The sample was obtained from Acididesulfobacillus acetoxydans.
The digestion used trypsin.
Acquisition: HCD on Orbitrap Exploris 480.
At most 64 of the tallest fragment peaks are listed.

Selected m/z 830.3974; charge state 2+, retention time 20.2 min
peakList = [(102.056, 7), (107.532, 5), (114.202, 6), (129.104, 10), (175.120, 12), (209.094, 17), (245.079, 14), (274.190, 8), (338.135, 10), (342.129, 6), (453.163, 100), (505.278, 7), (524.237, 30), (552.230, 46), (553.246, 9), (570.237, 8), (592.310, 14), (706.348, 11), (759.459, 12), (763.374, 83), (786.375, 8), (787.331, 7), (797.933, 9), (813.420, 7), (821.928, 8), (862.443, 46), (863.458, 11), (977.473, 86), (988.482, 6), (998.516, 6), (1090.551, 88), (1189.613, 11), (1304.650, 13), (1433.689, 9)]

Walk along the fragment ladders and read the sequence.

With m/z 830.3974 and charge 2+, the precursor has a neutral mass of 1658.780 Da.

y series, C-terminal end first, starting from the mass of water plus a proton (19.018):
y1 175.120: +156.102 = R
y(n) 505.278: +330.158 = a gap of unknown composition
y(n) 592.310: +87.032 = S
y(n) 706.348: +114.038 = N
y(n) 763.374: +57.026 = G
y(n) 862.443: +99.069 = V
y(n) 977.473: +115.030 = D
y(n) 1090.551: +113.078 = L/I
y(n) 1189.613: +99.062 = V
y(n) 1304.650: +115.037 = D
y(n) 1433.689: +129.039 = E
Last y ion to MH+: 226.10 = possibly E + P (order not shown)

So far the sequence reads (226.10 Da)EDVLDVGNS(330.158 Da)R, with masses in place of the unread parts. I and L are not distinguished.

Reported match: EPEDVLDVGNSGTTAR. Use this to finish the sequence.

EP accounts for the 226.10 gap (calc. 226.095).
GTTA accounts for the 330.158 gap (calc. 330.154).
The peptide's calculated mass is 1658.775 Da.

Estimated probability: 99%
Explained peaks:
a1 102.06
y1 175.12
b2-H2O 209.09
internal ED 245.08
b3-H2O 338.14
internal PED 342.13
b4-H2O 453.16
y5 505.28
b5-H2O 552.23
b5 570.24
y6 592.31
y7 706.35
y8 763.37
y9 862.44
y10 977.47
y11 1090.55
y12 1189.61
y13 1304.65
y14 1433.69